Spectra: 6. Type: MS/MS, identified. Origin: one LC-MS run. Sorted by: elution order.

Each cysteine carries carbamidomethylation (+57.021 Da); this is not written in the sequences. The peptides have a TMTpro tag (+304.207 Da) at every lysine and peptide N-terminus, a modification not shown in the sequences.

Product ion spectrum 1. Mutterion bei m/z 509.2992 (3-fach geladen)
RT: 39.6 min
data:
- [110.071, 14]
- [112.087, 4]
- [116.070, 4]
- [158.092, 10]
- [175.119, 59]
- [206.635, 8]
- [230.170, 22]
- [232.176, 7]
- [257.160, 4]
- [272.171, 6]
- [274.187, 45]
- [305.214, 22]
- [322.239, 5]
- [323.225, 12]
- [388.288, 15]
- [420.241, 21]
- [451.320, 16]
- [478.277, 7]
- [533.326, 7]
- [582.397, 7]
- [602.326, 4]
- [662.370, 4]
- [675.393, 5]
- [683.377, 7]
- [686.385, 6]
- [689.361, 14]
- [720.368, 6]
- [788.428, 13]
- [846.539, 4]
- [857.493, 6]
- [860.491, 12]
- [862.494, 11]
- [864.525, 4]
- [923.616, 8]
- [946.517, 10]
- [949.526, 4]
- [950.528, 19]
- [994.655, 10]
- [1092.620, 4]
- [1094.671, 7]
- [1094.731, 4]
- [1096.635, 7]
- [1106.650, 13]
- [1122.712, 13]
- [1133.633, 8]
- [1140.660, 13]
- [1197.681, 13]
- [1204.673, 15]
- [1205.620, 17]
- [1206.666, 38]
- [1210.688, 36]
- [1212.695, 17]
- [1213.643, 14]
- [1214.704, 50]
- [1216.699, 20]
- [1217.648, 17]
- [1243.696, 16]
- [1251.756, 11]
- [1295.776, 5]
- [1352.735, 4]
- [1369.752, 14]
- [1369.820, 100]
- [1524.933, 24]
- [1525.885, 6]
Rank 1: DLEKQER - 0.90
Mods: only the fixed ones | Molecular formula: C53[13C]14H114N14[15N]4O21 | Error: +0.0 ppm | Intensity explained: 17% | Protein's organism: Mus musculus | Observed mass: 1524.876 Da
Explained peaks: y(1) = 175.119, y(4) = 864.525, y(6) = 1106.650, b(1) = 420.241, b(2) = 533.326, b(3) = 662.370, b(4) = 1094.671, y(1)-17 = 158.092, precursor = 1525.885, imm R-17 = 112.087, tag ion = 305.214
Probable co-eluting peptide: KVSAQEVR, 3+, precursor 508.98. Ions: y(2) = 274.187, y(5) = 602.326, y(6) = 689.361, y(7) = 788.428, b(3) = 923.616, b(4) = 994.655, b(5) = 1122.712, b(6) = 1251.756

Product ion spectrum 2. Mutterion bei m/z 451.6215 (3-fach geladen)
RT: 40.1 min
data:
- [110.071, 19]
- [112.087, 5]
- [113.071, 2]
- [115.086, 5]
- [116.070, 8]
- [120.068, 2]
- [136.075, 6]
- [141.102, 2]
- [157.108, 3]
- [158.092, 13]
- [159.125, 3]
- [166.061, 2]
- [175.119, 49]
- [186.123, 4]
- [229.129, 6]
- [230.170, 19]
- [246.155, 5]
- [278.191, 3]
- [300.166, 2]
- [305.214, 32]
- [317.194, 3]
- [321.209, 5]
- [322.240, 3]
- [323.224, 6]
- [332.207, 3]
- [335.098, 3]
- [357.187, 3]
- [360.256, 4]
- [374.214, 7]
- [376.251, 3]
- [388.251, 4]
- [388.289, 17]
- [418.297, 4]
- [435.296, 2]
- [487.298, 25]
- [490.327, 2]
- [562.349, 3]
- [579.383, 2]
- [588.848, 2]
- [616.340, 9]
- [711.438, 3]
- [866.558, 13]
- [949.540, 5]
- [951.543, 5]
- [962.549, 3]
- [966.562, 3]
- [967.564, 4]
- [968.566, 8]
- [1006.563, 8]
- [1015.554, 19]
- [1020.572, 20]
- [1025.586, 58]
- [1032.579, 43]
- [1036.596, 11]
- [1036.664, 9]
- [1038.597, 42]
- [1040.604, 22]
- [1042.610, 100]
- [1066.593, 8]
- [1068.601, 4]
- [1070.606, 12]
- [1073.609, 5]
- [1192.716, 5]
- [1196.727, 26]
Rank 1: KELGAAR - 0.99
Mods: only the fixed ones | Molecular formula: C47[13C]14H107N13[15N]4O16 | Error: -0.4 ppm | Intensity explained: 25% | Protein's organism: Mus musculus | Observed mass: 1351.843 Da
Explained peaks: y(1) = 175.119, y(2) = 246.155, y(3) = 317.194, y(4) = 374.214, y(5) = 487.298, y(6) = 616.340, b(2) = 866.558, b(3)^2 = 490.327, b(4) = 1036.664, y(1)-18 = 157.108, y(1)-17 = 158.092, y(2)-17 = 229.129, y(3)-17 = 300.166, y(4)-17 = 357.187, imm R-17 = 112.087, tag ion = 305.214

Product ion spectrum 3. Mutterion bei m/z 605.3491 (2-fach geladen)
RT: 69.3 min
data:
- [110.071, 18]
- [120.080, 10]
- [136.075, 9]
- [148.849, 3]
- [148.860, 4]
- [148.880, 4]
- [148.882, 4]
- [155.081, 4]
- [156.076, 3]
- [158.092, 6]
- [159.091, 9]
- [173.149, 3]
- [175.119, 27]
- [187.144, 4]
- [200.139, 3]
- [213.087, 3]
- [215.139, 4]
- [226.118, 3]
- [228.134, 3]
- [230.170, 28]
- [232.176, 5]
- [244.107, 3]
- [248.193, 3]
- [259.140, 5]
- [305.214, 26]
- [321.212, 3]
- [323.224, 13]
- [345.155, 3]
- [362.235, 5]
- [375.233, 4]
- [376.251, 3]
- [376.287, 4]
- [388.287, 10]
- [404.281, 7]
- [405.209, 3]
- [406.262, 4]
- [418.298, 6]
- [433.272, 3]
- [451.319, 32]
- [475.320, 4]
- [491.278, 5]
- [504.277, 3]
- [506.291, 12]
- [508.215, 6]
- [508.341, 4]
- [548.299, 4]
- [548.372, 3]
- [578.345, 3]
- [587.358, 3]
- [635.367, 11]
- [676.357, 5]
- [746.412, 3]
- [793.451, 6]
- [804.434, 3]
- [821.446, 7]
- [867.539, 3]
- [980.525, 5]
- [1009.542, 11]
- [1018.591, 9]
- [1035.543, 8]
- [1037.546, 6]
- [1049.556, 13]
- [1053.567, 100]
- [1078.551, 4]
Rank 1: TATGWLTR - 0.90
Mods: only the fixed ones | Molecular formula: C48[13C]7H89N13[15N]2O15 | Error: -0.1 ppm | Intensity explained: 20% | Protein's organism: Mus musculus | Observed mass: 1208.684 Da
Explained peaks: y(1) = 175.119, y(7) = 804.434, b(1) = 406.262, b(3) = 578.345, b(4) = 635.367, b(5) = 821.446, y(1)-17 = 158.092, y(2)-17 = 259.140, a(5) = 793.451, imm W = 159.091, tag ion = 305.214

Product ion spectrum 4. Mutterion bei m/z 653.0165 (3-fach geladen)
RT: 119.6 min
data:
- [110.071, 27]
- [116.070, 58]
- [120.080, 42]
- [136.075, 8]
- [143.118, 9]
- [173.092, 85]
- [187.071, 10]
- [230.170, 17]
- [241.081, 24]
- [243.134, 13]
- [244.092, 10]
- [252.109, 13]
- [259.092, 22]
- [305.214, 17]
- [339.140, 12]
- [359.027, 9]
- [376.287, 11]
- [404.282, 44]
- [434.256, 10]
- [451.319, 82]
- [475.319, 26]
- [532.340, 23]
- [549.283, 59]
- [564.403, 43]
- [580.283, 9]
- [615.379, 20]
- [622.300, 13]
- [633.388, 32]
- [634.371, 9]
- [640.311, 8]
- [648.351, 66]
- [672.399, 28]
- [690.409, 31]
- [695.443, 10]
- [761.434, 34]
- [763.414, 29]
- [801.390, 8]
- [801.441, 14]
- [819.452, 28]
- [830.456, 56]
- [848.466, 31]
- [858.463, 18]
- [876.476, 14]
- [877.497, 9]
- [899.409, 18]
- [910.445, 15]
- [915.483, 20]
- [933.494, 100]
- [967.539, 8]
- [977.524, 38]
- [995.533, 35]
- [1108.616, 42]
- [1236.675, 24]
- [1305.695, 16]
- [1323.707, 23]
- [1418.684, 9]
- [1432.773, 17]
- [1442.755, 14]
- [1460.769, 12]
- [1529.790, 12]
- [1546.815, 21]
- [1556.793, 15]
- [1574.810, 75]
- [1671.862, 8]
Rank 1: EDVLSFIQSHNPLGP - 0.99
Mods: only the fixed ones | Molecular formula: C82[13C]7H138N20[15N]2O27 | Error: -0.0 ppm | Intensity explained: 52% | Protein's organism: Mus musculus | Observed mass: 1956.028 Da
Explained peaks: y(1) = 116.070, y(2) = 173.092, b(1) = 434.256, b(2) = 549.283, b(3) = 648.351, b(4) = 761.434, b(5) = 848.466, b(6) = 995.533, b(7) = 1108.616, b(8) = 1236.675, b(9) = 1323.707, b(10) = 1460.769, b(11) = 1574.810, b(12) = 1671.862, b(5)-18 = 830.456, b(6)-18 = 977.524, b(9)-18 = 1305.695, b(10)-18 = 1442.755, b(11)-18 = 1556.793, a(6) = 967.539, a(10) = 1432.773, a(11) = 1546.815, HN internal = 252.109, SHN internal = 339.140, imm H = 110.071, imm F = 120.080, tag ion = 305.214

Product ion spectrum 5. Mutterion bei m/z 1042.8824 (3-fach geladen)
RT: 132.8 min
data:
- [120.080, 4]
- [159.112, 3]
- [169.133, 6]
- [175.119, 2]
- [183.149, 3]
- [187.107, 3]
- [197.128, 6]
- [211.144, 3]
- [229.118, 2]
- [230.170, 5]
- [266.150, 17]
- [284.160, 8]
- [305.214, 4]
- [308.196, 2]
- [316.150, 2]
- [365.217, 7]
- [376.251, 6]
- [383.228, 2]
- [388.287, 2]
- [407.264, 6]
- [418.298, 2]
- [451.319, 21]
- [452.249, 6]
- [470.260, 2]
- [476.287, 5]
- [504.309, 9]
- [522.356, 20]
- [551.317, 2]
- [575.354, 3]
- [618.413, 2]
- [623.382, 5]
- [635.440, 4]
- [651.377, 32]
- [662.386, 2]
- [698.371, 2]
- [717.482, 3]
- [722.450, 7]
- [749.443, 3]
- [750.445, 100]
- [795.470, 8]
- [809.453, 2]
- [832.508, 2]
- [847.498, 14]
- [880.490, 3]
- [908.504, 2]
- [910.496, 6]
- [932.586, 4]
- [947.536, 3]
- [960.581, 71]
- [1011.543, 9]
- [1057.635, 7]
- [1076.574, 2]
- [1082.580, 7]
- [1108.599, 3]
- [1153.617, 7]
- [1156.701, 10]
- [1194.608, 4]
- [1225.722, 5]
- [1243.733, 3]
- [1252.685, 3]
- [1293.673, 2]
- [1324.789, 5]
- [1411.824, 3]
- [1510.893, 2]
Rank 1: LSIVDDEATLNGMGLVITQALSEYNR - 0.90
Mods: only the fixed ones | Molecular formula: C129[13C]7H225N33[15N]2O46S | Error: +0.5 ppm | Intensity explained: 5% | Protein's organism: Mus musculus | Observed mass: 3125.625 Da
Explained peaks: y(1) = 175.119, y(10) = 1194.608, y(11) = 1293.673, b(1) = 418.298, b(3) = 618.413, b(4) = 717.482, b(5) = 832.508, b(6) = 947.536, b(7) = 1076.574, tag ion = 305.214

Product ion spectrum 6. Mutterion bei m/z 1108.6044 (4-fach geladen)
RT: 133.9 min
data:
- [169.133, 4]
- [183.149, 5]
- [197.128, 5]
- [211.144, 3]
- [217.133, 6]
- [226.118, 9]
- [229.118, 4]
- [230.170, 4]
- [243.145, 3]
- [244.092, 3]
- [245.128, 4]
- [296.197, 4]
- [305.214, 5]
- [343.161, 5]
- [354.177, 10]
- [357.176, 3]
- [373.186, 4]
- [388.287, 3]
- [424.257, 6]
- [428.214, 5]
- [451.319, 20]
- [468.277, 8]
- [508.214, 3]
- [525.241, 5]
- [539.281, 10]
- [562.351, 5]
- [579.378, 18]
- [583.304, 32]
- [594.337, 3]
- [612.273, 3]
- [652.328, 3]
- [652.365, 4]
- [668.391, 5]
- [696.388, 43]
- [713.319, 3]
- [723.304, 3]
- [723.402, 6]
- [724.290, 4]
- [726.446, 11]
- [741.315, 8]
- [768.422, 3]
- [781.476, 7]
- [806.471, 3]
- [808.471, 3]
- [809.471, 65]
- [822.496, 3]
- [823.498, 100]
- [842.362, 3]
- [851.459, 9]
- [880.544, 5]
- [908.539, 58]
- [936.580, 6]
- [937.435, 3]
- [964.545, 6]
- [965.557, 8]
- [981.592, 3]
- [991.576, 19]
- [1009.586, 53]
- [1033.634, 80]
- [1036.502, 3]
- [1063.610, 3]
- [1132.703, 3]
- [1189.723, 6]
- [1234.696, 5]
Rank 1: YDLLVTPQQGNSEPVVQDLAQLVEEATGVPLPFQK - 0.90
Mods: only the fixed ones | Molecular formula: C188[13C]14H322N44[15N]4O62 | Error: +0.3 ppm | Intensity explained: 89% | Protein's organism: Mus musculus | Observed mass: 4430.388 Da
Explained peaks: y(1) = 451.319, y(2) = 579.378, y(3) = 726.446, y(4) = 823.498, y(5) = 936.580, y(6) = 1033.634, y(7) = 1132.703, y(8) = 1189.723, b(1) = 468.277, b(2) = 583.304, b(3) = 696.388, b(4) = 809.471, b(5) = 908.539, b(6) = 1009.586, b(8) = 1234.696, y(2)-17 = 562.351, y(4)-17 = 806.471, y(17)-18^2 = 1063.610, b(6)-18 = 991.576, a(3) = 668.391, a(4) = 781.476, a(5) = 880.544, a(6) = 981.592, PV-28 internal = 169.133, PL-28 internal = 183.149, PV internal = 197.128, PL internal = 211.144, PF-28 internal = 217.133, PQ internal = 226.118, DL internal = 229.118, QD internal = 244.092, PF internal = 245.128, PVV internal = 296.197, VQD internal = 343.161, PQQ internal = 354.177, QDL internal = 357.176, PFQ internal = 373.186, PVVQ internal = 424.257, QDLA internal = 428.214, PQQGN internal = 525.241, PVVQD internal = 539.281, PQQGNS internal = 612.273, PVVQDL internal = 652.365, tag ion = 305.214

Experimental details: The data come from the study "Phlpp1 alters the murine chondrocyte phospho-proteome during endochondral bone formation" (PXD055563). Origin (species): Mus musculus. Sample conditions: material: chondrocytes; extract: total protein (unenriched); fraction: 10. The digest was prepared with trypsin. The measurements were made on Orbitrap Fusion Lumos.